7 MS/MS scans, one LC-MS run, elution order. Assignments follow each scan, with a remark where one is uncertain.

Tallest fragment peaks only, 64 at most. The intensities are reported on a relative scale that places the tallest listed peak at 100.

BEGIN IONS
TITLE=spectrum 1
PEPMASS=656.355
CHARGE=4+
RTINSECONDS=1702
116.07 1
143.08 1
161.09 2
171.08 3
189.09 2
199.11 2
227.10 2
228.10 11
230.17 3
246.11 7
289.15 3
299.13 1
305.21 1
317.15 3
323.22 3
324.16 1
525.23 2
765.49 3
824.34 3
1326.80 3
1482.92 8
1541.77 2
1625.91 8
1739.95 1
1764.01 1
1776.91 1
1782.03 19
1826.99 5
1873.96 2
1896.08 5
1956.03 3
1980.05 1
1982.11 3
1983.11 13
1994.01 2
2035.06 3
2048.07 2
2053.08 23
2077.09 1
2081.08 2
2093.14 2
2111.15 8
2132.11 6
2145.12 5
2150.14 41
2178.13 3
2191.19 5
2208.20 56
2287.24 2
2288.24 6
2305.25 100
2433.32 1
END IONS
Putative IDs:
* TSGAPPESNPSDVK[TMTpro]GEGTRK[TMTpro] [very likely]
Bond coverage: 8 of 19; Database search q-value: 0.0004
Peak identities: 161.09 (a2), 171.08 (b2-H2O), 189.09 (b2), 228.10 (b3-H2O), 246.11 (b3), 289.15 (a4), 299.13 (b4-H2O), 305.21 (whole tag), 317.15 (b4), 324.16 (PPE internal), 525.23 (PPESN internal), 765.49 (y4), 824.34 (b9-NH3), 1482.92 (y8), 1764.01 (y11-H2O), 1782.03 (y11), 1896.08 (y12), 1983.11 (y13), 2191.19 (y15-H2O), 2288.24 (y16-H2O)

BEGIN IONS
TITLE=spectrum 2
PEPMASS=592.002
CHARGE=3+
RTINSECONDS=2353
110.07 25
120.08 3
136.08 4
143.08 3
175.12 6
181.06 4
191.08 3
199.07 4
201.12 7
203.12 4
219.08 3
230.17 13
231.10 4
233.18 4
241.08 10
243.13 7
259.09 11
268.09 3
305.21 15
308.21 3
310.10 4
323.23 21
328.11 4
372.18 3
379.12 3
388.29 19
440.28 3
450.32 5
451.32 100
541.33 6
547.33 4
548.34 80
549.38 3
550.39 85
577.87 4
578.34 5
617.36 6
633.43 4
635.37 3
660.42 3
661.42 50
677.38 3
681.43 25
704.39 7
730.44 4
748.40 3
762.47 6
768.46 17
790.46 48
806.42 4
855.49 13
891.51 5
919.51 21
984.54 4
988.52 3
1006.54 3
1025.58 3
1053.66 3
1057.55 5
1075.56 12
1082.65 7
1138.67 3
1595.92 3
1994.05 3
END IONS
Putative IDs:
* K[TMTpro]DIEESSMVK[TMTpro] [near certain]
Bond coverage: 8 of 9; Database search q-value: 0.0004
Peak identities: 191.08 (SM-CO internal), 219.08 (SM internal), 231.10 (EE-CO internal), 241.08 (EE-H2O internal), 243.13 (IE internal), 259.09 (EE internal), 305.21 (whole tag), 372.18 (IEE internal), 451.32 (y1), 548.34 (b2), 550.39 (y2), 633.43 (a3), 661.42 (b3), 681.43 (y3), 762.47 (a4), 768.46 (y4), 790.46 (b4), 855.49 (y5), 891.51 (a5), 919.51 (b5), 984.54 (y6), 988.52 (b6-H2O), 1006.54 (b6), 1075.56 (b7-H2O)

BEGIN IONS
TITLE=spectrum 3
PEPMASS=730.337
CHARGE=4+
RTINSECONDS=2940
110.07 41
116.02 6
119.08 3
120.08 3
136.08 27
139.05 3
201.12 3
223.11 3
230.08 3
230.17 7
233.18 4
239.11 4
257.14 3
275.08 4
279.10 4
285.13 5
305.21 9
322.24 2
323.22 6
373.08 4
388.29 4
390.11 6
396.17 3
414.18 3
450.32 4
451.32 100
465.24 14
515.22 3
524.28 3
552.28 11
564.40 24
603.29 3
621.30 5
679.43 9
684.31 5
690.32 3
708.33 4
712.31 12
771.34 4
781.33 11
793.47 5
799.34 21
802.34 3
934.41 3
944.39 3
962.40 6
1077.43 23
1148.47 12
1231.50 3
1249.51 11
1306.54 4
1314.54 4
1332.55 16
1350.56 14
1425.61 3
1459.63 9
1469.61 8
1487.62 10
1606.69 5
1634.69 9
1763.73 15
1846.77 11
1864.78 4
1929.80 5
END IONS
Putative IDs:
* [TMTpro]-C[Carbamidomethyl]SC[Carbamidomethyl]SYDATTHFETTC[Carbamidomethyl]NDIK[TMTpro] [near certain]
Bond coverage: 17 of 18; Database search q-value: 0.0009
Peak identities: 110.07 (Imm-H), 120.08 (Imm-F), 136.08 (Imm-Y), 230.08 (ND internal), 239.11 (TH internal), 257.14 (HF-CO internal), 275.08 (C[Carbamidomethyl]N internal), 279.10 (YD internal), 285.13 (HF internal), 305.21 (whole tag), 390.11 (C[Carbamidomethyl]ND internal), 396.17 (HFE-H2O internal), 414.18 (HFE internal), 451.32 (y1), 465.24 (b1), 515.22 (THFE internal), 524.28 (a2), 552.28 (b2), 564.40 (y2), 679.43 (y3), 684.31 (a3), 712.31 (b3), 771.34 (a4), 781.33 (b4-H2O), 793.47 (y4), 799.34 (b4), 934.41 (a5), 944.39 (b5-H2O), 962.40 (b5), 1077.43 (b6), 1148.47 (b7), 1231.50 (b8-H2O), 1249.51 (b8), 1332.55 (b9-H2O), 1350.56 (b9), 1459.63 (a10), 1469.61 (b10-H2O), 1487.62 (b10), 1606.69 (a11), 1634.69 (b11), 1763.73 (b12), 1846.77 (b13-H2O), 1864.78 (b13)

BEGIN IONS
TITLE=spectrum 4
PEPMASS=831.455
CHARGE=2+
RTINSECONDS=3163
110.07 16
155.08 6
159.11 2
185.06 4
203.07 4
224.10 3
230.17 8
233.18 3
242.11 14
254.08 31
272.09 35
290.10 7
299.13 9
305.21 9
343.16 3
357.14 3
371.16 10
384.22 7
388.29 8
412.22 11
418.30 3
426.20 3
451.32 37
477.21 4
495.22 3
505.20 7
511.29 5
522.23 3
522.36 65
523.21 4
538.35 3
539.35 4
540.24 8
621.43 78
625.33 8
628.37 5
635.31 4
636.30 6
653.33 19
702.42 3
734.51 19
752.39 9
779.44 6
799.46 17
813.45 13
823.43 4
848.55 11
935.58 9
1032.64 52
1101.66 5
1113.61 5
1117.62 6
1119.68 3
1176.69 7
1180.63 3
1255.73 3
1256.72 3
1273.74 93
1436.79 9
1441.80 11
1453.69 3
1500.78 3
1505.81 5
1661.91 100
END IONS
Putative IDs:
* DSSVPGSPSNIVAK[TMTpro] [near certain]
Bond coverage: 12 of 13; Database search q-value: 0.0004
Peak identities: 155.08 (PG internal), 185.06 (b2-H2O), 203.07 (b2), 224.10 (PGS-H2O internal), 242.11 (PGS internal), 272.09 (b3-H2O), 290.10 (b3), 299.13 (PSN internal), 305.21 (whole tag), 371.16 (b4-H2O), 412.22 (PSNI internal), 426.20 (PGSPS internal), 451.32 (y1), 511.29 (PSNIV internal), 522.36 (y2), 540.24 (PGSPSN internal), 621.43 (y3), 628.37 (y10-H2O 2+), 734.51 (y4), 848.55 (y5), 935.58 (y6), 1032.64 (y7), 1101.66 (y8-H2O), 1119.68 (y8), 1176.69 (y9), 1255.73 (y10-H2O), 1256.72 (y10-NH3), 1273.74 (y10)

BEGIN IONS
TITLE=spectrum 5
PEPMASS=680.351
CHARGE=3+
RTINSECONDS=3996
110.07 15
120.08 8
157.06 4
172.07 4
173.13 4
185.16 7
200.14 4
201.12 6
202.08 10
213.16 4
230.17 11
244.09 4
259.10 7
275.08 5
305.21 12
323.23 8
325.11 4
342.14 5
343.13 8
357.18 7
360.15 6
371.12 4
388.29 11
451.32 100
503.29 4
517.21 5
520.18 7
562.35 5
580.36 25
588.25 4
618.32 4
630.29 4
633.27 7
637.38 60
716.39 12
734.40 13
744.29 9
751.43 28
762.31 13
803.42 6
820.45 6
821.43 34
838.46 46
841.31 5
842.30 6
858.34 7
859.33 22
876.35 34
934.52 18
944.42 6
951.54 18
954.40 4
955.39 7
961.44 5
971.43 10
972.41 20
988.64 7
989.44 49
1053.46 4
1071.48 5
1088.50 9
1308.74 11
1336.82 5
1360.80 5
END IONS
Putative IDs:
* SGTNC[Carbamidomethyl]LENLVISNGEK[TMTpro] [near certain]
Bond coverage: 12 of 15; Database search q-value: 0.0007
Peak identities: 172.07 (NG internal), 173.13 (IS-CO internal), 185.16 (LV-CO internal), 201.12 (IS internal), 202.08 (SN internal), 213.16 (LV internal), 244.09 (EN internal), 259.10 (SNG internal), 275.08 (NC[Carbamidomethyl] internal), 305.21 (whole tag), 342.14 (b4-H2O), 343.13 (b4-NH3), 357.18 (LEN internal), 360.15 (b4), 451.32 (y1), 517.21 (NC[Carbamidomethyl]LE internal), 520.18 (b5), 562.35 (y2-H2O), 580.36 (y2), 633.27 (b6), 637.38 (y3), 734.40 (y4-NH3), 751.43 (y4), 762.31 (b7), 820.45 (y5-H2O), 821.43 (y5-NH3), 838.46 (y5), 858.34 (b8-H2O), 859.33 (b8-NH3), 876.35 (b8), 934.52 (y6-NH3), 951.54 (y6), 961.44 (a9), 971.43 (b9-H2O), 972.41 (b9-NH3), 989.44 (b9), 1071.48 (b10-NH3), 1088.50 (b10)

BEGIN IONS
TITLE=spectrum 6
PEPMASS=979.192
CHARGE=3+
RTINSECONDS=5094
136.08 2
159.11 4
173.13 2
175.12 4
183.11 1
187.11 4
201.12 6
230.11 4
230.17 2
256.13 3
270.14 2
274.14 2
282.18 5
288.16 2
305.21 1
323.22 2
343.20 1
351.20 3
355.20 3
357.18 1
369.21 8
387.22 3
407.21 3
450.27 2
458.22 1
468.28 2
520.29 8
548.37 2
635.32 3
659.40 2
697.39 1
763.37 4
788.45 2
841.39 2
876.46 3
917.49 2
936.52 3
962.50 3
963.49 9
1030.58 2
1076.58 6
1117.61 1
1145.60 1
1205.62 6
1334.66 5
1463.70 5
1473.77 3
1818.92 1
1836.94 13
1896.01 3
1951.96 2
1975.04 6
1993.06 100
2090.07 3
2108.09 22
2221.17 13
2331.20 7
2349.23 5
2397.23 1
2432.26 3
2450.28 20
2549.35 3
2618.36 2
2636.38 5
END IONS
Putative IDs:
* LSVSVTQLDPK[TMTpro]EEELSLQDITMR [near certain]
Bond coverage: 20 of 22; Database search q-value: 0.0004
Peak identities: 159.11 (SV-CO internal), 173.13 (a2), 175.12 (y1), 183.11 (b2-H2O), 187.11 (SV internal), 201.12 (b2), 230.11 (TQ internal), 256.13 (SVS-H2O internal), 270.14 (SVT-H2O internal), 274.14 (SVS internal), 282.18 (b3-H2O), 288.16 (SVT internal), 305.21 (whole tag), 343.20 (TQL internal), 357.18 (QLD internal), 369.21 (b4-H2O), 387.22 (b4), 407.21 (y3), 458.22 (TQLD internal), 468.28 (b5-H2O), 520.29 (y4), 635.32 (y5), 659.40 (PK[TMTpro]E internal), 697.39 (b7-H2O), 763.37 (y6), 788.45 (PK[TMTpro]EE internal), 876.46 (y7), 917.49 (PK[TMTpro]EEE internal), 963.49 (y8), 1030.58 (PK[TMTpro]EEEL internal), 1076.58 (y9), 1205.62 (y10), 1334.66 (y11), 1463.70 (y12), 1896.01 (y13), 1975.04 (y14-H2O), 1993.06 (y14), 2090.07 (y15-H2O), 2108.09 (y15), 2221.17 (y16), 2331.20 (y17-H2O), 2349.23 (y17), 2432.26 (y18-H2O), 2450.28 (y18), 2549.35 (y19), 2618.36 (y20-H2O), 2636.38 (y20)

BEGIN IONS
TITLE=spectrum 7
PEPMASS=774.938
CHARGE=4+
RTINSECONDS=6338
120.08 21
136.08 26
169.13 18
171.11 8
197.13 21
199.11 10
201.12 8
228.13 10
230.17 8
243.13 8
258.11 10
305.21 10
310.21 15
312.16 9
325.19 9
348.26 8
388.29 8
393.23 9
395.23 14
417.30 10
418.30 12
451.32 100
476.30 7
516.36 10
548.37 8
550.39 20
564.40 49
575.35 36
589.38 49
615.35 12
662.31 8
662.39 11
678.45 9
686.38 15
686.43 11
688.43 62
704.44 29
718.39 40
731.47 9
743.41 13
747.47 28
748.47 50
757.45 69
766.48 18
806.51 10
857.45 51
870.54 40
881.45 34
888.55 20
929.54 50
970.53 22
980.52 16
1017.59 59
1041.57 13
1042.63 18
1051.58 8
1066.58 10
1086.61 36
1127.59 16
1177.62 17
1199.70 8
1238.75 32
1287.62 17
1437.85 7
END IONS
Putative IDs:
* [TMTpro]-GNVLSLEC[Carbamidomethyl]IAEGLPTPVIYW[Oxidation]IK[TMTpro] [likely]
Peak identities: 136.08 (Imm-Y), 169.13 (PV-CO internal), 171.11 (GL internal), 197.13 (PV internal), 199.11 (PT internal), 201.12 (LS internal), 243.13 (LE internal), 258.11 (AEG internal), 305.21 (whole tag), 310.21 (PVI internal), 395.23 (PTPV internal), 451.32 (y1), 564.40 (y2), 575.35 (b3), 688.43 (b4), 748.47 (y3-H2O), 757.45 (b5-H2O), 766.48 (y3), 870.54 (b6-H2O), 888.55 (b6), 929.54 (y4), 1017.59 (b7), 1042.63 (y5), 1177.62 (b8), 1238.75 (y7)

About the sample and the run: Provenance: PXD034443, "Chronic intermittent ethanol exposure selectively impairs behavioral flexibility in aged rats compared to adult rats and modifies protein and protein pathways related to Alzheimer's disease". The biological source of the sample is Rattus norvegicus. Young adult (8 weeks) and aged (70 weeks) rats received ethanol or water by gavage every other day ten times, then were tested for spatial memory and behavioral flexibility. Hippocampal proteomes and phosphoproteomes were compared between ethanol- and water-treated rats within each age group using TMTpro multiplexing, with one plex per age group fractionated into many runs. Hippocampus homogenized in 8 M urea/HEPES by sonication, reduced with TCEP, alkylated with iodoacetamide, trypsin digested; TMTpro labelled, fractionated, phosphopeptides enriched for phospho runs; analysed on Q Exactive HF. Experimental condition: material: hippocampus; time: young adult (8 weeks old at start); tmt mix: ethanol gavage and water gavage rats; fraction: 17. For digestion, trypsin was used. Acquired on Q Exactive HF.